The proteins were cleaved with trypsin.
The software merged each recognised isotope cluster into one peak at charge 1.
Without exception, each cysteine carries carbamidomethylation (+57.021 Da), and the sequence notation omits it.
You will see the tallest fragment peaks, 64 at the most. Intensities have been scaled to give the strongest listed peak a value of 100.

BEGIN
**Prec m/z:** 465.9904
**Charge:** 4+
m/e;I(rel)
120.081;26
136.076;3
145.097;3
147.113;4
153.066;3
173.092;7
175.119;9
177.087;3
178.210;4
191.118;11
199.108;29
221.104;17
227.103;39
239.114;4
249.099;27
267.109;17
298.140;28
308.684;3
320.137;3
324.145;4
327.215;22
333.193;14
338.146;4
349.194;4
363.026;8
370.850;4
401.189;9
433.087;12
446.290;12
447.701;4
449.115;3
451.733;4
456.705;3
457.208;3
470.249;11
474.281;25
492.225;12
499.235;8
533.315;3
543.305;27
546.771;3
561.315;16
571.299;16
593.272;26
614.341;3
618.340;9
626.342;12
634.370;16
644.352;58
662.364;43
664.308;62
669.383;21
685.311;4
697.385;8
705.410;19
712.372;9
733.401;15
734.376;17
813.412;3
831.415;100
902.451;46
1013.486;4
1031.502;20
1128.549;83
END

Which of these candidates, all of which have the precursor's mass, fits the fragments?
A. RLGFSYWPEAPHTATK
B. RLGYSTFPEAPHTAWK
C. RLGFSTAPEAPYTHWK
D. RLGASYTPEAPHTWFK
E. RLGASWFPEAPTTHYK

Option C. Looking at matched b and y ions, we get 4 for A, 3 for B, 14 for C, 2 for D and 2 for E.

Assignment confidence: 99%
Fragment annotation: imm(F) (120.081) | imm(Y) (136.076) | internal TA-CO (145.097) | y1 (147.113) | internal TA (173.092) | internal PE-CO (199.108) | internal TH-H2O (221.104) | internal PE (227.103) | internal TH (239.114) | internal APE (298.140) | internal HW (324.145) | b3 (327.215) | y2 (333.193) | a4 (446.290) | y7(2+) (451.733) | y3 (470.249) | b4 (474.281) | b5-H2O (543.305) | b5 (561.315) | y4 (571.299) | a6 (634.370) | b6-H2O (644.352) | b6 (662.364) | internal PYTHW (685.311) | b7 (733.401) | y6 (831.415) | y7 (902.451) | y8 (1031.502) | y9 (1128.549)